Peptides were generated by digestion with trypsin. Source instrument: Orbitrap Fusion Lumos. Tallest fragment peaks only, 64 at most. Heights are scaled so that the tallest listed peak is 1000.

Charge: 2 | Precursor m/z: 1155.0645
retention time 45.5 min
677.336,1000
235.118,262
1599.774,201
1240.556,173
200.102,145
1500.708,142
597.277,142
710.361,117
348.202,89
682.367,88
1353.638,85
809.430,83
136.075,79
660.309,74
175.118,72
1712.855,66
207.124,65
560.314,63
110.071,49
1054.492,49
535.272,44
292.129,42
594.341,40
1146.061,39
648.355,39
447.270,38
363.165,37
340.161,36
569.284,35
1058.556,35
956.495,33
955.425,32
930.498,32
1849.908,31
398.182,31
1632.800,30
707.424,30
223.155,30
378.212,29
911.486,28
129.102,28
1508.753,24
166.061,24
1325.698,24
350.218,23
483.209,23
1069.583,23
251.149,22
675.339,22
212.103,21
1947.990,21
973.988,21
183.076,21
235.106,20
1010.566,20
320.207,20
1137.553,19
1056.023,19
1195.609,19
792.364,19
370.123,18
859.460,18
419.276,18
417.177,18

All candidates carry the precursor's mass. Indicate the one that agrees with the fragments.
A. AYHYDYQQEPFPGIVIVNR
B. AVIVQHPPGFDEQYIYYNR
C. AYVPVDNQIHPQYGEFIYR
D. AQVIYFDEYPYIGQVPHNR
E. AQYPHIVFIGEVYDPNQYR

AQYPHIVFIGEVYDPNQYR, listed as E.

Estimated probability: 90%
Peak identities:
* 677.336 = y5
* 235.118 = int(PH)
* 1599.774 = y13
* 1240.556 = y10
* 200.102 = b2
* 1500.708 = y12
* 597.277 = b5
* 710.361 = b6
* 348.202 = int(PHI)
* 682.367 = a6
* 1353.638 = y11
* 809.430 = b7
* 136.075 = imm(Y)
* 660.309 = y5-NH3
* 175.118 = y1
* 1712.855 = y14
* 207.124 = int(PH-CO)
* 110.071 = imm(H)
* 1054.492 = y8
* 292.129 = int(QY)
* 594.341 = int(PHIVF)
* 1146.061 = precursor-H2O 2+
* 447.270 = int(PHIV)
* 363.165 = b3
* 340.161 = int(PNQ)
* 569.284 = a5
* 956.495 = b8
* 955.425 = y7
* 1849.908 = y15
* 398.182 = int(YPH)
* 1632.800 = b14
* 707.424 = int(PHIVFI)
* 223.155 = int(HI-CO)
* 350.218 = int(HIV)
* 1069.583 = b9
* 251.149 = int(HI)
* 212.103 = int(PN)
* 973.988 = y16 2+
* 183.076 = b2-NH3
* 792.364 = y6